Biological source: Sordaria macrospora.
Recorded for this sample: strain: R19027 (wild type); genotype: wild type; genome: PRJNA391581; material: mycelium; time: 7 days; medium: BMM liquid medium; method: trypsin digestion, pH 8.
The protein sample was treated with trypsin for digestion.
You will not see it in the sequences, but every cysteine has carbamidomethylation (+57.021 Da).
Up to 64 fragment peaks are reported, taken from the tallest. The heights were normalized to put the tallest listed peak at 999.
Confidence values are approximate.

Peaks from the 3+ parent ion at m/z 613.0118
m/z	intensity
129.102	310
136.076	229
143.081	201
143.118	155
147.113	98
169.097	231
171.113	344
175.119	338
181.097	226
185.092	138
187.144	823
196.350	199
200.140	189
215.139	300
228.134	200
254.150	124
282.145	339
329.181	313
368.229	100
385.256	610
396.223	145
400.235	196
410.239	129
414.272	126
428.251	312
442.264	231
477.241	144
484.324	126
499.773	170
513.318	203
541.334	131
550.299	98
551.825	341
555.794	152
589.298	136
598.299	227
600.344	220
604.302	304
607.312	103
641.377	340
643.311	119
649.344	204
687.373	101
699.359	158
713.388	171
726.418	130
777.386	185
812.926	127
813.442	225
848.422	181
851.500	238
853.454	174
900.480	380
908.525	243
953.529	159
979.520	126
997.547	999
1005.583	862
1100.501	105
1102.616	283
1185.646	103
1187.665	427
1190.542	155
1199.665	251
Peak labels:
y1+ +R	175.119
y3+ +PL	385.256
y4+ +V	484.324
y7+ +NGA	726.418
y8+ +S	813.442
y9+ +S	900.480
y10+ +P	997.547
b2+ +VA	171.113
b5+ +ITG	442.264
b6+ +V	541.334
y3-NH3+	368.229
y10-H2O+	979.520
a2+	143.118
a5+	414.272
int GAV	228.134
int GVP	254.150
Assignment: VAITGVPTTPSSNGAVPLR 99%
Share of listed intensity explained: 28%; Bond coverage: 10 of 18; From protein: tyrosinase (SMACR_01459, A0A8S8ZTB1); Order not fixed by the main ion series: V1-A2, I3-G5, P7-T9, N13-A15, P17-L18
Apparently also in the isolation window: AAAPAVASPPPGPLQLPQR [z=3] - b2+ 143.081, y4+ 513.318, y5+ 641.377, y8+ 908.525, y9+ 1005.583